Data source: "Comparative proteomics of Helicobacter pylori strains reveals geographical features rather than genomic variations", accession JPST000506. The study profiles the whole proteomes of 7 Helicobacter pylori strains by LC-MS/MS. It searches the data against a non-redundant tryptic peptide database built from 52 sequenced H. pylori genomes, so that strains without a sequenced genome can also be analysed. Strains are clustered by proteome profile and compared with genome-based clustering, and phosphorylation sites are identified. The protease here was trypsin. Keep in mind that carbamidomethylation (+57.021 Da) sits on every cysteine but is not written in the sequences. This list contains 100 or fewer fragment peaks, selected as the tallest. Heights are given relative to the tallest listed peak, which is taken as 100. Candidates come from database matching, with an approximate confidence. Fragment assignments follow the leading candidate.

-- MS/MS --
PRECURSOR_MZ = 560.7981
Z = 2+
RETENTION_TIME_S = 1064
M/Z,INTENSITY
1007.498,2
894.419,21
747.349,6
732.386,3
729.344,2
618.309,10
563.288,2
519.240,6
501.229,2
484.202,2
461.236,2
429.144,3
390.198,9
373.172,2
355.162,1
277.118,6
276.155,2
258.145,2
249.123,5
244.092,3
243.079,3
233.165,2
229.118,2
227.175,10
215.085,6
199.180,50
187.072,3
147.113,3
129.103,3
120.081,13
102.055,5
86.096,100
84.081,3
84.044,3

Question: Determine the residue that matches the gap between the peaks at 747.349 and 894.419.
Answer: gap=147.070; residue=phenylalanine (F); residue mass=147.068

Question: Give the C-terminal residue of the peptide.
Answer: That is lysine (K).

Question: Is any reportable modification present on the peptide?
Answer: No, none to report.

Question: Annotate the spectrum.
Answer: 147.113 y1, 276.155 y2, 390.198 y3, 519.240 y4, 618.309 y5, 747.349 y6, 894.419 y7, 1007.498 y8, 227.175 b2, 129.103 y1-H2O, 258.145 y2-H2O, 373.172 y3-NH3, 501.229 y4-H2O, 729.344 y6-H2O, 199.180 a2, 229.118 internal-EV, 244.092 internal-EN, 249.123 internal-FE-CO, 277.118 internal-FE, 84.044 E-H2O immonium, 84.081 K-NH3 immonium, 86.096 L/I immonium, 102.055 E immonium, 120.081 F immonium

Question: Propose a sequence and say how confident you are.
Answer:
1) IIFEVENEK | 0.99